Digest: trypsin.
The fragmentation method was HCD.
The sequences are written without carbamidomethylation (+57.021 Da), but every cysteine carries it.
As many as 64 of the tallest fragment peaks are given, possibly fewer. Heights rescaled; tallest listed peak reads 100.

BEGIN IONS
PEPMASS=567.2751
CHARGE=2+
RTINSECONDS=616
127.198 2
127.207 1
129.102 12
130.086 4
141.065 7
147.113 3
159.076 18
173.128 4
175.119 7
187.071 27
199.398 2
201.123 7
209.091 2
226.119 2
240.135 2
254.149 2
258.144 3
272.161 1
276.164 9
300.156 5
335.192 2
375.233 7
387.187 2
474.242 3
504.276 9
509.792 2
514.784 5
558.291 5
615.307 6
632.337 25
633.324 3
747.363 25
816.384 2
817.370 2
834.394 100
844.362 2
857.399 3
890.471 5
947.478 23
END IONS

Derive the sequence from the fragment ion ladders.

Taking the precursor at m/z 567.2751 with its charge of 2+, we get a neutral mass of 1132.536 Da.

y series, reading in from the C-terminus, initial value water plus a proton (19.018):
y1 175.119: +156.101 = R
y2 276.164: +101.045 = T
y3 375.233: +99.069 = V
y4 504.276: +129.043 = E
y5 632.337: +128.061 = Q
y6 747.363: +115.026 = D
y7 834.394: +87.031 = S
y8 947.478: +113.084 = L/I
MH+ minus the last y ion: 186.06 = a gap that fits W, or A + D, or E + G (order open)

Starting from a proton (1.007), the b series reads from the N-terminus:
b 187.071: +186.064 = a gap that fits W, or A + D, or E + G (order open)
b 300.156: +113.085 = L/I
b 387.187: +87.031 = S

These singly charged ions give only part of the sequence: {186.064}LSDQEVTR. L stands for leucine or isoleucine, which have the same mass.

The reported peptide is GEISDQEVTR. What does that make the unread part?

The gap of 186.064 is GE, calculated 186.064.
Total: 1132.536 Da calculated, 1132.536 Da from the precursor.

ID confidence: confident, 99%
Peak assignments:
175.12	y1
276.16	y2
375.23	y3
504.28	y4
632.34	y5
747.36	y6
834.39	y7
947.48	y8
474.24	y8^2
187.07	b2
300.16	b3
387.19	b4
615.31	y5-17
816.38	y7-18
817.37	y7-17
159.08	a2
272.16	a3
173.13	IS-28 internal
201.12	IS internal